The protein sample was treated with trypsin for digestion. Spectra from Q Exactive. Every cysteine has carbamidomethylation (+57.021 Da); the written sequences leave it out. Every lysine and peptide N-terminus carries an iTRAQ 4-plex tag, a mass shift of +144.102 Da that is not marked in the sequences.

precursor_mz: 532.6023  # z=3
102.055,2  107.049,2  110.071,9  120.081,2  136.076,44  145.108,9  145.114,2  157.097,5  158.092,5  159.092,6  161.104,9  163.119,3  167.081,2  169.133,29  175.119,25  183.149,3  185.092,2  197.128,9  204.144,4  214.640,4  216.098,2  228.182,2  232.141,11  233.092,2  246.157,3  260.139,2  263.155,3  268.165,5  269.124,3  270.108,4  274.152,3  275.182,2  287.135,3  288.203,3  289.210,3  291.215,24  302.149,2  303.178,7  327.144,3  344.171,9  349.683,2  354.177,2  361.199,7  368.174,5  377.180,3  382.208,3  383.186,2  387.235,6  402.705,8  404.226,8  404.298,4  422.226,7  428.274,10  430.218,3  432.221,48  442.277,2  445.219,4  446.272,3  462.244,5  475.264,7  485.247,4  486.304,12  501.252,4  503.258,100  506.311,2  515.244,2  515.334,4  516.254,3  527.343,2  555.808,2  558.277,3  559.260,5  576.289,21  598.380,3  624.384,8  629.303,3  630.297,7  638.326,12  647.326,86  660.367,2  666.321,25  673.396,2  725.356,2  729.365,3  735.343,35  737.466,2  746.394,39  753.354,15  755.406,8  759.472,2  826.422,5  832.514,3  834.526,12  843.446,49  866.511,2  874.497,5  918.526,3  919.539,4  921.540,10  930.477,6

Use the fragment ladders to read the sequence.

Since the precursor at m/z 532.6023 has charge 3+, its neutral mass is 1594.785 Da.

y ladder as read from the C-terminus, with water plus a proton (19.018) as the base:
y1 175.119: +156.101 = R
y2 361.199: +186.080 = W
y3 462.244: +101.045 = T
y4 576.289: +114.045 = N
y5 647.326: +71.037 = A
y6 746.394: +99.068 = V
y7 843.446: +97.052 = P
y8 930.477: +87.031 = S
Final y -> MH+: 665.32 = an unresolved gap

b ladder from the N-terminus, baseline proton = 1.007:
b1 232.141: +231.134 = S with the terminal +144.10
b2 303.178: +71.037 = A
b3 432.221: +129.043 = E
b4 503.258: +71.037 = A
b5 666.321: +163.063 = Y
b6 753.354: +87.033 = S

Result: SAEAYSPVANTWR, 1594.786 Da (calculated).

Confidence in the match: 99%
Peaks accounted for: y1+ 175.119 | y2+ 361.199 | y3+ 462.244 | y4+ 576.289 | y5+ 647.326 | y6+ 746.394 | y7+ 843.446 | y7++ 422.226 | y8+ 930.477 | b1+ 232.141 | b2+ 303.178 | b3+ 432.221 | b4+ 503.258 | b5+ 666.321 | b6+ 753.354 | y1-NH3+ 158.092 | y2-NH3+ 344.171 | y3-NH3+ 445.219 | y4-H2O+ 558.277 | y4-NH3+ 559.260 | y5-NH3+ 630.297 | y6-NH3+ 729.365 | y7-NH3+ 826.422 | b4-H2O+ 485.247 | b6-H2O+ 735.343 | a1+ 204.144 | a2+ 275.182 | a3+ 404.226 | a4+ 475.264 | a5+ 638.326 | a6+ 725.356 | internal SP-CO 157.097 | internal SP-H2O 167.081 | internal PV-CO 169.133 | internal SP 185.092 | internal PV 197.128 | internal NT 216.098 | internal PVA 268.165 | internal ANT-H2O 269.124 | internal ANT 287.135 | internal PVAN 382.208 | E immonium 102.055 | Y immonium 136.076 | W immonium 159.092 | whole tag 145.108